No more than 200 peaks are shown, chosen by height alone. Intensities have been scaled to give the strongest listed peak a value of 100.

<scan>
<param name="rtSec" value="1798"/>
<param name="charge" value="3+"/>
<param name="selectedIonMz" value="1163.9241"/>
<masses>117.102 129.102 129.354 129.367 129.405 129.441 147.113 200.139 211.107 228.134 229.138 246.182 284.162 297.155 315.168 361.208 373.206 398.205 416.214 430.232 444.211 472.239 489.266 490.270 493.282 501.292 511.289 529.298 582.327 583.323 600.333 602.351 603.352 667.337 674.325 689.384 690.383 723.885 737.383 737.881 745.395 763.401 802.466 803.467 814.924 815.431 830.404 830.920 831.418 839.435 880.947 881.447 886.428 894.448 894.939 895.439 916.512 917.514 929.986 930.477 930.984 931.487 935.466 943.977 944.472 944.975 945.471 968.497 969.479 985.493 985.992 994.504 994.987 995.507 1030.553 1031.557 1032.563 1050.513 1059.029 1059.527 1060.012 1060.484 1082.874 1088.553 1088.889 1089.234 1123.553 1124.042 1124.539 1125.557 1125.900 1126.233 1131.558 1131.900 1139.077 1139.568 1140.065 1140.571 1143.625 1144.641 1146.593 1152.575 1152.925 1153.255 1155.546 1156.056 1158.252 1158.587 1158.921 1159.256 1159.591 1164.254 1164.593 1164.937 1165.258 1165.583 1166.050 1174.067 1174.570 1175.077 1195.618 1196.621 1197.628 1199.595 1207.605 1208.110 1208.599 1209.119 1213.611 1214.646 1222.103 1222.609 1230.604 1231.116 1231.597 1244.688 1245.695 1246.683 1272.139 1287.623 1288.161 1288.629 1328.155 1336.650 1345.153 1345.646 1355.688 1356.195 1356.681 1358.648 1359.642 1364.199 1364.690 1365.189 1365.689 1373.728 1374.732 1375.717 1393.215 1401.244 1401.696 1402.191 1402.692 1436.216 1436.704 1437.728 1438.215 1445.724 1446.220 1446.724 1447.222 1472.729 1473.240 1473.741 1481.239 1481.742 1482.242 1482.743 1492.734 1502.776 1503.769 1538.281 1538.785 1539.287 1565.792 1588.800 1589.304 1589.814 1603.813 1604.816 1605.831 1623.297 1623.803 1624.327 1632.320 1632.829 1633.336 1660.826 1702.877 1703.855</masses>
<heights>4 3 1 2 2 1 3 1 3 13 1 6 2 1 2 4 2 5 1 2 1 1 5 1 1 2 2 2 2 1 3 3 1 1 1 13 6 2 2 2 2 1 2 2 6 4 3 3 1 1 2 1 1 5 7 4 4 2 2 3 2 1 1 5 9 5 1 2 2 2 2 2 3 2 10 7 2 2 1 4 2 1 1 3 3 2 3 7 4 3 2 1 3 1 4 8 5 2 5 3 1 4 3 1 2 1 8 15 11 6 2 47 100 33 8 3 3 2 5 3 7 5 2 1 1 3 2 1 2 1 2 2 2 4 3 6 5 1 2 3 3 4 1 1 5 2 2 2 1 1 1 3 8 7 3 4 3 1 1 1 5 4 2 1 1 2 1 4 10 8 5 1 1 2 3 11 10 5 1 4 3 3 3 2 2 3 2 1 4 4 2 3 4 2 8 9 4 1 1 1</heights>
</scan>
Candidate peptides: {"VQSTLAYGQKHPYGEQVTEETINNISLQDVK": "99%"}
Elemental formula: C152H241N41O53 | Theoretical neutral mass: 3488.7423 Da | Mass error: +2.3 ppm | Backbone bonds with an ion: 25 of 30 | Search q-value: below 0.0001 | Protein match: Processing peptidase (Celly_1022, F0RE89) | Species: Cellulophaga lytica | Residues whose order the peaks leave open: V1-Q2, G8-K10, P12-Y13, G14-E15
Matched peaks: parent-NH3+++ iso1 1158.587 | b2+ 228.134 | y6+ 689.384 | parent-NH3+++ iso2 1158.921 | y9+ 1030.553 | y25++ iso1 1446.220 | b17++ iso1 944.472 | parent-NH3+++ 1158.252 | y24++ iso1 1364.690 | y25++ iso2 1446.724 | y24++ iso2 1365.189 | y9+ iso1 1031.557 | b11-H2O+ 1195.618 | y2+ 246.182 | parent-NH3+++ iso3 1159.256 | y11+ 1244.688 | y6+ iso1 690.383 | b17++ 943.977 | b11-H2O+ iso1 1196.621 | b17++ iso2 944.975 | y4+ 489.266 | y10+ 1143.625 | b16++ 894.448 | y11+ iso1 1245.695 | b4-H2O+ 398.205 | y25++ iso3 1447.222 | y12+ 1373.728 | y8+ 916.512 | y29-NH3++ iso1 1623.803 | y14+ 1603.813 | y14+ iso1 1604.816 | b22++ iso1 1231.116 | y3+ 361.208 | y25++ 1445.724 | y20++ 1139.077 | y13+ 1502.776 | y1+ 147.113 | b2-NH3+ 211.107 | b9-H2O+ 930.477 | y5+ 602.351 | y29-NH3++ 1623.297 | b15++ 830.404 | b6+ 600.333 | y24++ iso3 1365.689 | y24++ 1364.199 | y13+ iso1 1503.769 | y1-H2O+ 129.102 | y12+ iso1 1374.732 | b23++ 1287.623 | b20++ 1123.553 | y26++ 1481.239 | b22-NH3++ 1222.103 | b13++ 737.383 | b3+ 315.168 | y14+ iso2 1605.831 | y8+ iso1 917.514 | b5+ 529.298 | b22++ 1230.604 | y7+ 802.466 | b13++ iso1 737.881 | y24-NH3++ 1355.688 | b5-H2O+ 511.289 | b22-NH3++ iso1 1222.609 | b6-H2O+ 582.327 | b18-H2O++ 985.493 | b11-H2O+ iso2 1197.628 | y26-NH3++ iso2 1473.741 | b21++ 1174.067 | y24-NH3++ iso1 1356.195 | int QSTL 430.232 | b18-H2O++ iso1 985.992 | y7+ iso1 803.467 | b7-H2O+ 745.395 | y9+ iso2 1032.563 | int STLA 373.206 | b19-NH3++ 1050.513 | b18++ 994.504 | b2+ iso1 229.138 | y5+ iso1 603.352 | b27-NH3++ 1492.734 | b19++ 1059.029 | y26-NH3++ iso1 1473.240 | b26-NH3++ 1436.216 | b17++ iso3 945.471 | b4+ 416.214 | y26-NH3++ 1472.729 | y4-NH3+ 472.239 | y4+ iso1 490.270 | b7+ 763.401 | y15+ 1702.877 | a2+ 200.139 | y21++ 1207.605 | b17-NH3++ 935.466 | b9-H2O+ iso1 931.487 | int SLQD 444.211 | b3-H2O+ 297.155

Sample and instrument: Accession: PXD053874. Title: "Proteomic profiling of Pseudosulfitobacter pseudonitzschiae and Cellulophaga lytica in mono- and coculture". Species listed for the study: Cellulophaga lytica and Pseudosulfitobacter pseudonitzschiae. Experimental condition: material: cells from agar colonies; medium: RMAR agar (1.2% agar). Protein cleavage by trypsin. Instrument used: Orbitrap Exploris 480. Fragmentation used: HCD.